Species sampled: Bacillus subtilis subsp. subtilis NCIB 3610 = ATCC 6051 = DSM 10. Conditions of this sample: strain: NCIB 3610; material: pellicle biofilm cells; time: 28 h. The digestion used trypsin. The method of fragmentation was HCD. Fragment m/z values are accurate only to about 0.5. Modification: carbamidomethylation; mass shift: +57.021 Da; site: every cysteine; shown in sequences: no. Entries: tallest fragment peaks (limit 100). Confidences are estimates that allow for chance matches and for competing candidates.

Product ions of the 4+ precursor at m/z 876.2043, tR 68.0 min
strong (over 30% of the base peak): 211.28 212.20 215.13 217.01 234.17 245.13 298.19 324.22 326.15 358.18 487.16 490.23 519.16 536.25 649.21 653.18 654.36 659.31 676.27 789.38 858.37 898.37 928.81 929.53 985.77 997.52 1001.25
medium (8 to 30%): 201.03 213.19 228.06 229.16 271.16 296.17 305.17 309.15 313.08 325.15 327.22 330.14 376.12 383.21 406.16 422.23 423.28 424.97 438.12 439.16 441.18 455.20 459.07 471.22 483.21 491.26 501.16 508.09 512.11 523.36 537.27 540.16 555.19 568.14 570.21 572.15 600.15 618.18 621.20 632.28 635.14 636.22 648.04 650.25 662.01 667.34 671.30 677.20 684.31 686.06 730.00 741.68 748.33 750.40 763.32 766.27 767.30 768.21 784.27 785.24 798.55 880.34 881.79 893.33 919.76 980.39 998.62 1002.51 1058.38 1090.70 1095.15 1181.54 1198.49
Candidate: ITVSNGVLNVPNNPIIPFIEGDGT[-18.0106]GPDIWNAASK (prob. 70%); else ITVSNGVLNVPNNPIIPFIEGD[-18.0106]GTGPDIWNAASK (prob. 15%); else none of these (prob. 15%)
The fragments leave the site open.
Assignments, taking the likeliest candidate: 234.17 (y2); 305.17 (y3); 376.12 (y4); 490.23 (y5); 676.27 (y6); 789.38 (y7); 1198.49 (y12); 750.40 (y15++); 880.34 (y17++); 928.81 (y18++); 985.77 (y19++); 1090.70 (y21++); 215.13 (b2); 671.30 (b7); 898.37 (b9); 997.52 (b10); 1095.15 (b21++); 296.17 (b3-H2O); 383.21 (b4-H2O); 1181.54 (y12-NH3 or b23++); 677.20 (y6 isotope); 998.62 (b10 isotope)